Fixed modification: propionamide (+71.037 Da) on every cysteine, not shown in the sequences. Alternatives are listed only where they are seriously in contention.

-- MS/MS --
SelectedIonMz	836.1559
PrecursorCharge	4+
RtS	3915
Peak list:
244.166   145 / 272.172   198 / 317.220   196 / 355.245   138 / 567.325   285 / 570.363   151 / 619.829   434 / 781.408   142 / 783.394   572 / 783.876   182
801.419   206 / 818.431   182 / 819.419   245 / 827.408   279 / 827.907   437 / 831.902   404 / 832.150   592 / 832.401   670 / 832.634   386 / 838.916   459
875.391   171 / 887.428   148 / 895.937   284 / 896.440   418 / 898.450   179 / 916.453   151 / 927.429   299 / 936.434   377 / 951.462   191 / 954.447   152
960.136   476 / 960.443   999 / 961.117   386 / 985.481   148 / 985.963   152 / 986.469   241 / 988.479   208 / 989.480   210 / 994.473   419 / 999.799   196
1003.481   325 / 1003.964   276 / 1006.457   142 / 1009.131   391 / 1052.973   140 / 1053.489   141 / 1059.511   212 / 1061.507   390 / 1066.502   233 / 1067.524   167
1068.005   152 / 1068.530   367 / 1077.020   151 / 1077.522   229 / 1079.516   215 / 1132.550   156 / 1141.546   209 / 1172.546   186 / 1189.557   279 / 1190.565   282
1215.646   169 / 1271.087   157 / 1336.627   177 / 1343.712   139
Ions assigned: -
Proposed sequence: no confident match
Observed mass: 3340.594 Da

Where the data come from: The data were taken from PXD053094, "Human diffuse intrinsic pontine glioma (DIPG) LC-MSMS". Biological source: Homo sapiens. The sample: material: anti-Flag immunoprecipitate from whole-cell lysate; extract: Flag affinity pull-down, SDS-PAGE gel bands. Digested with trypsin. Fragment spectra were generated by HCD and measured on Q Exactive HF.